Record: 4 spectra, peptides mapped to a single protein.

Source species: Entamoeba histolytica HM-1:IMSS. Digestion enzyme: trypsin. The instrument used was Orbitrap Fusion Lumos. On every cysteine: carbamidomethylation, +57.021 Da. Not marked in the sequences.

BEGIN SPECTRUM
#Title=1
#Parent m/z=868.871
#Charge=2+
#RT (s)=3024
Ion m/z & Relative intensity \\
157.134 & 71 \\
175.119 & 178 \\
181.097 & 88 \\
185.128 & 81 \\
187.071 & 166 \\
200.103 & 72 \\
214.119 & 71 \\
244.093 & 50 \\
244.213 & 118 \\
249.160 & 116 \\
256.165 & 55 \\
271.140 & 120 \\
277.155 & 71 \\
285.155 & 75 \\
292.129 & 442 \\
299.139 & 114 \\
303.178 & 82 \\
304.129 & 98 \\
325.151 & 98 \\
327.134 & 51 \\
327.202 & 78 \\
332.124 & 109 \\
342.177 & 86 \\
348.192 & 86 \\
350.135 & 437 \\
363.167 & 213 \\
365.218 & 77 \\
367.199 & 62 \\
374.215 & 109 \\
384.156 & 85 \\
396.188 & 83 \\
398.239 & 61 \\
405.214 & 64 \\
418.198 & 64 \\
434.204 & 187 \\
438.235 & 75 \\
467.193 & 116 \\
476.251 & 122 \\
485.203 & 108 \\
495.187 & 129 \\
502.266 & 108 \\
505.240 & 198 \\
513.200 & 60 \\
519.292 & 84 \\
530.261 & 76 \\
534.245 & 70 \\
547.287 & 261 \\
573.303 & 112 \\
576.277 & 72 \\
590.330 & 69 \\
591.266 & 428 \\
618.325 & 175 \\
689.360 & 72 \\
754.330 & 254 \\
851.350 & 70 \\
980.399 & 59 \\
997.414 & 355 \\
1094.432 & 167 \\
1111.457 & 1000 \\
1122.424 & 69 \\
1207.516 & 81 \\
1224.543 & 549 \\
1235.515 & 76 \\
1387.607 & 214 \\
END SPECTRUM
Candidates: {"EGYYLNENYGCAQR": "99%"}
Interpreted peaks:
y1	175.119
b2	187.071
internal AQ	200.103
internal NE	244.093
internal YL-CO	249.160
internal YL	277.155
internal YY-CO	299.139
y2	303.178
internal YY	327.134
b3-H2O	332.124
b3	350.135
y3	374.215
internal GYY	384.156
a4	485.203
b4-H2O	495.187
b4	513.200
y4	534.245
y5	591.266
y6	754.330
b7-H2O	851.350
y8	997.414
y9-NH3	1094.432
y9	1111.457
y10-NH3	1207.516
y10	1224.543
y11	1387.607

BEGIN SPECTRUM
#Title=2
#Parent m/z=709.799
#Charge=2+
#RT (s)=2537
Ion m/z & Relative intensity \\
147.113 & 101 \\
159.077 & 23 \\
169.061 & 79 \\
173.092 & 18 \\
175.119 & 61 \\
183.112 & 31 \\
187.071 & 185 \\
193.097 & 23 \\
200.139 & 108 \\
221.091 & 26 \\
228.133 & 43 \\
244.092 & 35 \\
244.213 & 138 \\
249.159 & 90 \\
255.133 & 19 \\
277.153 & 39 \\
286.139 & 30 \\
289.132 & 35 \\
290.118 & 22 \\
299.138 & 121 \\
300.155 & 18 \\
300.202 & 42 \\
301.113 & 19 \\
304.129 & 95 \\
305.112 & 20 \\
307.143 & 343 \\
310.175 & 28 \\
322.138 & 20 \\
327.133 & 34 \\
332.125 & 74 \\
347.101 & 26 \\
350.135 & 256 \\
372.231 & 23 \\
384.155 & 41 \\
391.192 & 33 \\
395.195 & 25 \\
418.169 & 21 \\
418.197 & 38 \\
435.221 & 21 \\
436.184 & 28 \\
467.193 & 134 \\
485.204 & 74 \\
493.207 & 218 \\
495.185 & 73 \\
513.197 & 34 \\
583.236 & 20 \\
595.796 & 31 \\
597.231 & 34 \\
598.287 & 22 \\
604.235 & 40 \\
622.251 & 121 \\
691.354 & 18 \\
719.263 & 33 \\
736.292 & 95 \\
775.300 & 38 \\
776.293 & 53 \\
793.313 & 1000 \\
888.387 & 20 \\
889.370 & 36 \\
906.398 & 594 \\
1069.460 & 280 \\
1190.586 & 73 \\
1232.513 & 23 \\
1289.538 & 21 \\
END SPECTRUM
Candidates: {"EGYYLGNEGECK": "99%"}
Interpreted peaks:
y1	147.113
a2	159.077
b2-H2O	169.061
b2	187.071
internal GY-CO	193.097
internal GY	221.091
internal NE	244.092
internal YL-CO	249.159
internal YL	277.153
y2-H2O	289.132
y2-NH3	290.118
internal YY-CO	299.138
internal GNE	301.113
y2	307.143
a3	322.138
internal YY	327.133
b3-H2O	332.125
internal GEC	347.101
b3	350.135
internal GYY	384.155
y3	436.184
a4	485.204
y4	493.207
b4-H2O	495.185
b4	513.197
y5-H2O	604.235
y5	622.251
y6-NH3	719.263
y6	736.292
y7-H2O	775.300
y7-NH3	776.293
y7	793.313
y8-H2O	888.387
y8-NH3	889.370
y8	906.398
y9	1069.460
y10	1232.513
y11	1289.538

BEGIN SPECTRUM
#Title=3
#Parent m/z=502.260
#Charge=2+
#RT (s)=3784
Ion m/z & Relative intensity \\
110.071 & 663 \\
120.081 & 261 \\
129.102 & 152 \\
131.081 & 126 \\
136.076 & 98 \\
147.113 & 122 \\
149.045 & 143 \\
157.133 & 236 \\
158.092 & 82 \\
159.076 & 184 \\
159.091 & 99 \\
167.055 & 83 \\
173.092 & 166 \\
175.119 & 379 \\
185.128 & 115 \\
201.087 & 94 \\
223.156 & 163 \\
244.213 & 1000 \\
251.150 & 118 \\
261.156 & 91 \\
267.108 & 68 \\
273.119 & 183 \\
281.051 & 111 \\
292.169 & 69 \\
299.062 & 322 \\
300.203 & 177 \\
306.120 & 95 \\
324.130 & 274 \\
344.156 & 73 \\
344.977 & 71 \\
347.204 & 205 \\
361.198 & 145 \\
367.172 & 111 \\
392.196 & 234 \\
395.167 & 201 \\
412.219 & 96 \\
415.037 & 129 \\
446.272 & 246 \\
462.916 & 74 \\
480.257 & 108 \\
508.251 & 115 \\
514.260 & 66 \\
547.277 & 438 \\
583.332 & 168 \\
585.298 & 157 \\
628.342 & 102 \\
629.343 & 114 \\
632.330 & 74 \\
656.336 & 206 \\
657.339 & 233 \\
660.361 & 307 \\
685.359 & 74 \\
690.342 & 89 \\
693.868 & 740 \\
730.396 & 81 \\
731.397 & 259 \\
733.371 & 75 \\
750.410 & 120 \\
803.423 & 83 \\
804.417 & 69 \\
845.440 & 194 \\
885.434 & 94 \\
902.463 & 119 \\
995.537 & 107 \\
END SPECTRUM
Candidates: {"TGNALWWR": "99%"}
Interpreted peaks:
a2	131.081
y1-NH3	158.092
b2	159.076
imm(W)	159.091
y1	175.119
b3	273.119
b4	344.156
y2	361.198
y3	547.277
y4	660.361
y5	731.397
y6	845.440
y7-NH3	885.434
y7	902.463
Likely also present: RDELAAIETELNK (3+, m/z 501.27): y1 147.113, y2 261.156, b4 514.260, b5 585.298, b6 656.336, y6 733.371

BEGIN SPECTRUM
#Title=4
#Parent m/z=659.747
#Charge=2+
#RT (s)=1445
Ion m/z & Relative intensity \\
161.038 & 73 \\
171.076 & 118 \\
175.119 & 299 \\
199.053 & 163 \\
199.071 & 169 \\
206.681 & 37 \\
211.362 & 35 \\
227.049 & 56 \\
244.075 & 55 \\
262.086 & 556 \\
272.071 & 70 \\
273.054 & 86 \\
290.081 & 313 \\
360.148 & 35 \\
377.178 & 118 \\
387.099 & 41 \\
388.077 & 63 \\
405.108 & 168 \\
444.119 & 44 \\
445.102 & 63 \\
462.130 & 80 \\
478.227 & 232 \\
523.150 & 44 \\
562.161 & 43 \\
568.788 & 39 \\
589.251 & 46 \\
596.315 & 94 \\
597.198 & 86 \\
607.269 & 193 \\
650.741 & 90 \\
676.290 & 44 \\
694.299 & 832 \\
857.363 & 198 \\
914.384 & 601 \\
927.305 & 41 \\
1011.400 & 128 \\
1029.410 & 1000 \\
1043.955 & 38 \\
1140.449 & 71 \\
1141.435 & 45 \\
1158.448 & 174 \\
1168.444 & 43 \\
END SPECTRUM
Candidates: {"CEDGYSETSDR": "99%"}
Interpreted peaks:
y1	175.119
a2	262.086
b2-H2O	272.071
b2	290.081
y3-NH3	360.148
y3	377.178
b3-H2O	387.099
b3	405.108
b4-H2O	444.119
b4	462.130
y4	478.227
y5-H2O	589.251
y5	607.269
precursor-H2O^2+	650.741
y6-H2O	676.290
y6	694.299
y7	857.363
y8	914.384
y9-H2O	1011.400
y9	1029.410
y10-H2O	1140.449
y10-NH3	1141.435
y10	1158.448

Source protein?
Tyrosine kinase, putative (EHI_138750, C4M4I1).

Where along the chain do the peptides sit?
EGYYLNENYGCAQR (51-64), EGYYLGNEGECK (276-287), TGNALWWR (491-498), CEDGYSETSDR (604-614).

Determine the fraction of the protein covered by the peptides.
They account for 45 of the protein's 1088 residues (4%).